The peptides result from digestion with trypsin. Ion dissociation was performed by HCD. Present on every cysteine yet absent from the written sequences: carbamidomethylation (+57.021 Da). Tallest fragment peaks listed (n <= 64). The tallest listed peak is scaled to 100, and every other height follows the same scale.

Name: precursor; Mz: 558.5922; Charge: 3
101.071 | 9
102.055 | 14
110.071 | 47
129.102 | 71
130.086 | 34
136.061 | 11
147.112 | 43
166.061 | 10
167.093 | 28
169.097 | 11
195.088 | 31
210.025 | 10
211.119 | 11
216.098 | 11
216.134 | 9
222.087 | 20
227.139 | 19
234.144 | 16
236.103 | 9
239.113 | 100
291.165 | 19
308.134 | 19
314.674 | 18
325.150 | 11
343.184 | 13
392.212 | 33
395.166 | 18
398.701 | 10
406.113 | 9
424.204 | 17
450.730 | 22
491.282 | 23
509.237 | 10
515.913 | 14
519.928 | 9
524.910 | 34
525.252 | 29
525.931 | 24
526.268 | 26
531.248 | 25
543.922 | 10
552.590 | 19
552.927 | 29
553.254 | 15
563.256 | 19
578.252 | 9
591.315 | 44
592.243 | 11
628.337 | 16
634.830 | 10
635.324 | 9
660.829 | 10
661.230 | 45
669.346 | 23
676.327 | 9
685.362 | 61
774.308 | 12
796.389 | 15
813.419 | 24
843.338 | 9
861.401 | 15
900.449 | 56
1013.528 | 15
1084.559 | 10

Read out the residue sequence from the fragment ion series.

The uncharged mass of the precursor at m/z 558.5922 (3+) is 1672.755 Da.

y series | from C-terminus | start H2O + H+ (19.018):
y1 147.112: +128.094 = K
y2 234.144: +87.032 = S
y3 291.165: +57.021 = G
y4 392.212: +101.047 = T
y5 491.282: +99.070 = V
y6 628.337: +137.055 = H
y7 685.362: +57.025 = G
y8 813.419: +128.057 = Q
y9 900.449: +87.030 = S
y10 1013.528: +113.079 = L/I
y11 1084.559: +71.031 = A
The whole peptide (MH+) lies 589.20 above the last y ion, matching an open gap

b series from the N-terminal end, starting value H+ (1.007):
b2 239.113: +238.106 = a gap (could be H + T, in either order)
b3 406.113: +167.000 = S(+79.97)
b 661.230: +255.117 = an open gap
b 774.308: +113.078 = L/I

From b 406.113, y 1084.559 and the neutral mass: 184.10 = a gap (could be P + S, in either order)

These steps get as far as (238.106 Da)S[Phospho](184.10 Da)ALSQGHVTGSK, leaving the gaps open. Any L could be I.

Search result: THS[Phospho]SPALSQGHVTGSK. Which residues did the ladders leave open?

The gap of 238.106 is TH, calculated 238.107.
The gap of 184.10 is SP, calculated 184.085.
The peptide's calculated mass is 1672.757 Da.

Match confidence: fairly confident, 95%
What each peak is:
imm(Q)	101.071
imm(H)	110.071
y1-H2O	129.102
y1-NH3	130.086
y1	147.112
int(GH-CO)	167.093
int(PA)	169.097
int(GH)	195.088
a2	211.119
int(SQ)	216.098
y2-H2O	216.134
y2	234.144
b2	239.113
y3	291.165
b3-H3PO4	308.134
y6++	314.674
y7++	343.184
y4	392.212
b4-H3PO4	395.166
y8-NH3++	398.701
b3	406.113
y9++	450.730
y5	491.282
y15+++	524.910
p-H3PO4+++	525.931
p-H3PO4+++ iso1	526.268
p-H2O+++	552.590
p-H2O+++ iso1	552.927
b6-H3PO4	563.256
y12++	591.315
b11++	592.243
y6	628.337
y13++	634.830
b6	661.230
y14-H3PO4++	669.346
y7	685.362
b7	774.308
y8-NH3	796.389
y8	813.419
b8-H2O	843.338
y9	900.449
y10	1013.528
y11	1084.559